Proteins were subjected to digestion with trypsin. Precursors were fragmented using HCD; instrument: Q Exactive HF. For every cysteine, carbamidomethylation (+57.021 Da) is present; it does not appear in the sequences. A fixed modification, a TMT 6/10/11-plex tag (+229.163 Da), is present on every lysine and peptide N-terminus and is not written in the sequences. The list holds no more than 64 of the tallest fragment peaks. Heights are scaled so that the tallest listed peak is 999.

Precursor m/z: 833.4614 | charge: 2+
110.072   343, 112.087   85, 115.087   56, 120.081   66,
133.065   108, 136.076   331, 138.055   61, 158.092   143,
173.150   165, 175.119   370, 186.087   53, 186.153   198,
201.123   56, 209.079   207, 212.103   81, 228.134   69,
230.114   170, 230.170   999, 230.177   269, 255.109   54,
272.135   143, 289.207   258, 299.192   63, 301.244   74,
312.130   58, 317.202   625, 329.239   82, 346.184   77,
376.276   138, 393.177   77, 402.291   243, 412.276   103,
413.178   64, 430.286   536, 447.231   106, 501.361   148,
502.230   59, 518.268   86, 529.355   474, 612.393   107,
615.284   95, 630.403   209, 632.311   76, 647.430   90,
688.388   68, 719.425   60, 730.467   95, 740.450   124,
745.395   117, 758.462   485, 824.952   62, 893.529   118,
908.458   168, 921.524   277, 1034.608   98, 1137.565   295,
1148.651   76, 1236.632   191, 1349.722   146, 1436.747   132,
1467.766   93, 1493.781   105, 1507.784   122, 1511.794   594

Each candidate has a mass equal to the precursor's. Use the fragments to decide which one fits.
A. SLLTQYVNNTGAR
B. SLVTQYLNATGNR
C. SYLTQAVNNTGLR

B, namely SLVTQYLNATGNR. The counts of b and y ions that match are 9 for A, 18 for B and 3 for C.

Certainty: 0.99
Annotated peaks:
- y1, 175.119
- y3, 346.184
- y4, 447.231
- y5, 518.268
- y6, 632.311
- y7, 745.395
- y8, 908.458
- y10, 1137.565
- y11, 1236.632
- y12, 1349.722
- b1, 317.202
- b2, 430.286
- b3, 529.355
- b4, 630.403
- b5, 758.462
- b6, 921.524
- b7, 1034.608
- b8, 1148.651
- y1-NH3, 158.092
- y2-NH3, 272.135
- y6-NH3, 615.284
- b2-H2O, 412.276
- b4-H2O, 612.393
- b5-H2O, 740.450
- a1, 289.207
- a2, 402.291
- a3, 501.361
- a5, 730.467
- a6, 893.529
- precursor-NH3(2+), 824.952
- NA internal, 186.087
- VT internal, 201.123
- TQ-H2O internal, 212.103
- LN internal, 228.134
- TQ internal, 230.114
- TQY internal, 393.177
- Imm-R-NH3, 112.087
- Imm-Y, 136.076
- whole tag, 230.170